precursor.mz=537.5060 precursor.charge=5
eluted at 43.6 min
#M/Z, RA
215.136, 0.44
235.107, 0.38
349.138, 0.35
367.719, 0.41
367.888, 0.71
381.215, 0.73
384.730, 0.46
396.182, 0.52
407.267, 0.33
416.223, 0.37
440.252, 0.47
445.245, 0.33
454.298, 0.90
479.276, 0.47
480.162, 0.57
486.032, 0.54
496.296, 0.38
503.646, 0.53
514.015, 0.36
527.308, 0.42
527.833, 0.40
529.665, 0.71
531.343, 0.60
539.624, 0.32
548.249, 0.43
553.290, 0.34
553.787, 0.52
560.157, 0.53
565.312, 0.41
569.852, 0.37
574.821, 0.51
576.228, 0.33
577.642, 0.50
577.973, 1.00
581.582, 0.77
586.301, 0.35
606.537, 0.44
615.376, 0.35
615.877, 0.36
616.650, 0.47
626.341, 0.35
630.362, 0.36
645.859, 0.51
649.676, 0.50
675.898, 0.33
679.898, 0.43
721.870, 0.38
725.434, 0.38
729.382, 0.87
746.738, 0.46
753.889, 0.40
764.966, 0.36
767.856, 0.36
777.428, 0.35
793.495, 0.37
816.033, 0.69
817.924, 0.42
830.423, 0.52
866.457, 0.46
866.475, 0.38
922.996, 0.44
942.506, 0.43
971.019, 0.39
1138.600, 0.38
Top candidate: EKIMKLPLPESLKAYLTYFRDK - 0.90
Modified residues: none
Chemical formula: C126H203N29O33S
Intensity explained: 13%
Backbone bonds with an ion: 6 of 21
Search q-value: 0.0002
From protein: Protein-L-isoaspartate O-methyltransferase domain-containing protein 1 (Pcmtd1, P59913)
Location: 336-357
Organism: Mus musculus
Measured neutral mass: 2682.494 Da
Order not fixed by the main ion series: E1-K5, P7-L8, P9-A14, L16-Y18, F19-K22
Matched peaks: 577.973 -> y14+++ iso1 | 577.642 -> y14+++ | 942.506 -> y7 | 565.312 -> y4 | 971.019 -> y16++ | 725.434 -> b6-H2O | 630.362 -> b5 | 553.290 -> y8++

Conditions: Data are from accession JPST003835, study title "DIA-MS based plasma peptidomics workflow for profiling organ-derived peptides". Biological source: Mus musculus. Sample conditions: material: liver; extract: endogenous peptide extract. The peptides were analyzed without enzymatic digestion. Instrument used: timsTOF HT.